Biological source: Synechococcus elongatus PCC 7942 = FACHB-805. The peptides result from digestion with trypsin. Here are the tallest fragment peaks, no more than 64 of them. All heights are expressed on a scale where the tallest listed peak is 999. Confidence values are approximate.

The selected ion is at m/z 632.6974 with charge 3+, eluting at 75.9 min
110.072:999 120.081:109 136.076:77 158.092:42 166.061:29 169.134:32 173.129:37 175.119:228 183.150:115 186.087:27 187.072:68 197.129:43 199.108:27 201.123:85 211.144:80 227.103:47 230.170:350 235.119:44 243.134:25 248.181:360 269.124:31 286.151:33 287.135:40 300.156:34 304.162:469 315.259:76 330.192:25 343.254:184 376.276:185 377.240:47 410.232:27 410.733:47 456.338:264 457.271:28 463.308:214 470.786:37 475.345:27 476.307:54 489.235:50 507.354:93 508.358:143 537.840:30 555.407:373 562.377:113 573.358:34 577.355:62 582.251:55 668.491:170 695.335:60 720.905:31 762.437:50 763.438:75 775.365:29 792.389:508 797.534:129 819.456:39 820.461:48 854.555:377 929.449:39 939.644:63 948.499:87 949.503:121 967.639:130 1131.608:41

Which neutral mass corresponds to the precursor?
Neutral mass = 3 × (m/z − 1.00728) = 1895.070 Da.

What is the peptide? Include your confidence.
- (+229.16)-IIVIEGLHPLYDER	secure

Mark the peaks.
{"175.119": "y1", "304.162": "y2", "582.251": "y4", "695.335": "y5", "792.389": "y6", "929.449": "y7", "343.254": "b1", "456.338": "b2", "555.407": "b3", "668.491": "b4", "797.534": "b5", "854.555": "b6", "967.639": "b7", "158.092": "y1-17", "286.151": "y2-18", "287.135": "y2-17", "775.365": "y6-17", "315.259": "a1", "939.644": "a7", "183.150": "int. PL-28", "187.072": "int. EG", "211.144": "int. PL", "235.119": "int. HP", "243.134": "int. IE", "300.156": "int. IEG", "489.235": "int. PLYD", "110.072": "H immonium", "136.076": "Y immonium", "230.170": "tag ion"}
Probable second peptide in the scan: (+229.16)-FVTGQGEISLAVSK(+229.16) (3+), giving y1 376.276, y2 463.308, b2 476.307, y3 562.377, b3 577.355, b5 762.437, b6 819.456, b7 948.499